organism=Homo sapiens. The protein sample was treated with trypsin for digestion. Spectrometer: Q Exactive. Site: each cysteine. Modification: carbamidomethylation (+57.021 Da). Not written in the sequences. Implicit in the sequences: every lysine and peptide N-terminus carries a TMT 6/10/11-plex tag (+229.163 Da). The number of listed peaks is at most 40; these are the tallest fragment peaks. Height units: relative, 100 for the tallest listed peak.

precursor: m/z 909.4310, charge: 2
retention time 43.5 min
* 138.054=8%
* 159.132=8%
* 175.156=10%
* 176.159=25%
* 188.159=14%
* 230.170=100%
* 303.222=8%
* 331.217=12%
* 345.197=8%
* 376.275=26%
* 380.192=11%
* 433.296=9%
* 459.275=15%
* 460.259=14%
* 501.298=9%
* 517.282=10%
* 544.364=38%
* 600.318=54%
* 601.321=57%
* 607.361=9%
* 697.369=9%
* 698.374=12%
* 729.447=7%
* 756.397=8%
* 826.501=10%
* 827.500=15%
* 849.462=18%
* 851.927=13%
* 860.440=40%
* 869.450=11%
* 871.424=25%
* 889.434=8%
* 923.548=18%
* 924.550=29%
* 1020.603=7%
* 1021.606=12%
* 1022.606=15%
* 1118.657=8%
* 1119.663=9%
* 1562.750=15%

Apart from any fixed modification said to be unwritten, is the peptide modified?
Yes. Modification entry: phosphorylation on S4.

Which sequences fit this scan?
DRWS[Phospho]DNQSSGK
Conf.: very high, 99%
Other contenders: nothing close

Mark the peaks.
376.275 → y1
433.296 → y2
607.361 → y4
849.462 → y6
345.197 → b1
501.298 → b2
756.397 → b4-H3PO4
871.424 → b5-H3PO4
860.440 → parent-H3PO4++
230.170 → whole tag

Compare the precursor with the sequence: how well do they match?
Since the calculated m/z is 909.4328, the error works out to -2.0 ppm.

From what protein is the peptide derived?
Ribonuclease 3 (DROSHA, Q9NRR4), residues 370 to 380.